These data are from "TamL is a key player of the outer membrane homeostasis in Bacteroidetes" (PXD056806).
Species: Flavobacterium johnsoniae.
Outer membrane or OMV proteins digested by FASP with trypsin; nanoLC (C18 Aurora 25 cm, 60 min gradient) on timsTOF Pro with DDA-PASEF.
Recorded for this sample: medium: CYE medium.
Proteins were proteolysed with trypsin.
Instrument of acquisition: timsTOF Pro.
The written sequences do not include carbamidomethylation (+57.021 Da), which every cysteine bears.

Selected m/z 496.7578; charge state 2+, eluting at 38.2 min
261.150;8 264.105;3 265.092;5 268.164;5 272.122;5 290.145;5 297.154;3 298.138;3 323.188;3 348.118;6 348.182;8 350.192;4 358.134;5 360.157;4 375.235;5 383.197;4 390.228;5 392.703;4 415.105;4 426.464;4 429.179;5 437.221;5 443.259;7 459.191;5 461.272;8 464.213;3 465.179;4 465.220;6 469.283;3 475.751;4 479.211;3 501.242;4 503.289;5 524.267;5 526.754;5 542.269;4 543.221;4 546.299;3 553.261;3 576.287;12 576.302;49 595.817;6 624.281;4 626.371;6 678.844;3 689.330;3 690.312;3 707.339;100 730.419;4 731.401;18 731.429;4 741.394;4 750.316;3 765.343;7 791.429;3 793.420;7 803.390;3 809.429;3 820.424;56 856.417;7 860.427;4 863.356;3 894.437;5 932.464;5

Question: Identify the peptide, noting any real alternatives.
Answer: ATIMDLSNK, 99%

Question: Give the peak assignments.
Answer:
- b3-H2O, 268.164
- int IMD, 360.157
- y4-H2O, 443.259
- y4, 461.272
- y5, 576.302
- y6-H2O, 689.330
- y6-NH3, 690.312
- y6, 707.339
- y7-NH3, 803.390
- y7, 820.424

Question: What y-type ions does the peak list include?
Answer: y4, y5, y6 and y7.

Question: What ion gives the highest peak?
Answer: mz=707.339; ion=y6; description=the last 6 residues (MDLSNK), charge 1+